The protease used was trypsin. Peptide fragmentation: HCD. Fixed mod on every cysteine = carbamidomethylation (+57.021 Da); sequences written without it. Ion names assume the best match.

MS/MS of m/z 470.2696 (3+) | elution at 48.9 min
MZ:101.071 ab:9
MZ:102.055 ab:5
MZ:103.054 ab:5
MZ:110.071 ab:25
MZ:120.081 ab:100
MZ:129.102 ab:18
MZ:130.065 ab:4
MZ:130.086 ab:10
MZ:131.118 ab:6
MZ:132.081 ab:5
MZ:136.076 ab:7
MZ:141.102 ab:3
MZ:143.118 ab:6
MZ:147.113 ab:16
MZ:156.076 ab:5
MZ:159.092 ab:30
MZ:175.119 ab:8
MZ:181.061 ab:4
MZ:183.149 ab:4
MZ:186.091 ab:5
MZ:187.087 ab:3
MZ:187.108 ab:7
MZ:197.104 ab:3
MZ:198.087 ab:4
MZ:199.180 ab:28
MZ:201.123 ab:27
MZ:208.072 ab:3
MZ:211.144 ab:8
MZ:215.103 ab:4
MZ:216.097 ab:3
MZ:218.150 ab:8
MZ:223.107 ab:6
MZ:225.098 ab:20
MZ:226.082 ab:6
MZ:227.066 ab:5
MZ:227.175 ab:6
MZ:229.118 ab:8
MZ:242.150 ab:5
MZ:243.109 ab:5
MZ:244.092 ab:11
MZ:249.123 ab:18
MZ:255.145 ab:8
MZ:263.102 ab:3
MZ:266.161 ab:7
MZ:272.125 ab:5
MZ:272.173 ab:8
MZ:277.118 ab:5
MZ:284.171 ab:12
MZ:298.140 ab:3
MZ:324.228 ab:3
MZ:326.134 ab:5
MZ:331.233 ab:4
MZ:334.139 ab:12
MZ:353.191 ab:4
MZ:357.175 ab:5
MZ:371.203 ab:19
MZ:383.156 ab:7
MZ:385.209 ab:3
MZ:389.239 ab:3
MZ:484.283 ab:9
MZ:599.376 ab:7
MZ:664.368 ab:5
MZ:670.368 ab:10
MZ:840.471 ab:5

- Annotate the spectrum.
  147.113 y1 | 284.171 y2 | 371.203 y3 | 484.283 y4 | 670.368 y5 | 840.471 y7 | 227.175 b2 | 129.102 y1-18 | 130.086 y1-17 | 266.161 y2-18 | 353.191 y3-18 | 199.180 a2 | 272.125 internal DVG | 357.175 internal LQD | 385.209 internal DVGL | 101.071 imm(Q) | 110.071 imm(H) | 159.092 imm(W)

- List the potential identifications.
  LLQDVGLWISHK - confident

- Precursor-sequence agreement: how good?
  Taking 470.2698 as the calculated m/z, the error equals -0.3 ppm.